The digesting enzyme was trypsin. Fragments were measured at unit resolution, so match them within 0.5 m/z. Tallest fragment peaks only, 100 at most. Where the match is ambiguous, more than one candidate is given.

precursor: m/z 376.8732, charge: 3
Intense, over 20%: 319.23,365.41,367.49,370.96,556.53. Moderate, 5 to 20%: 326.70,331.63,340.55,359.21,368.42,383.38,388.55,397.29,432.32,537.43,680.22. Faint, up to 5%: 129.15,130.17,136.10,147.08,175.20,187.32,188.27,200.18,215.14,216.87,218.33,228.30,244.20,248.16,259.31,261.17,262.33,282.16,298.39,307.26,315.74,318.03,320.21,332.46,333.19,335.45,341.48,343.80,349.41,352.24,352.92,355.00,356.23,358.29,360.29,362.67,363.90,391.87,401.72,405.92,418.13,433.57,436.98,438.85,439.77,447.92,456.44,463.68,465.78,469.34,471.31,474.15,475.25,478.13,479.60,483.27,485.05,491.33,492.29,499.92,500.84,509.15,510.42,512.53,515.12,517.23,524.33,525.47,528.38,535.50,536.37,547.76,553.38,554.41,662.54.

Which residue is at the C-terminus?
K, lysine.

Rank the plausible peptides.
#1 QKYNYITAK, probability 99%

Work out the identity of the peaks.
319.23 is y(3) | 432.32 is y(4) | 298.39 is y(5) 2+ | 200.18 is y(2)-H2O | 340.55 is b(5)-H2O 2+ or b(5)-NH3 2+ | 370.96 is p-H2O 3+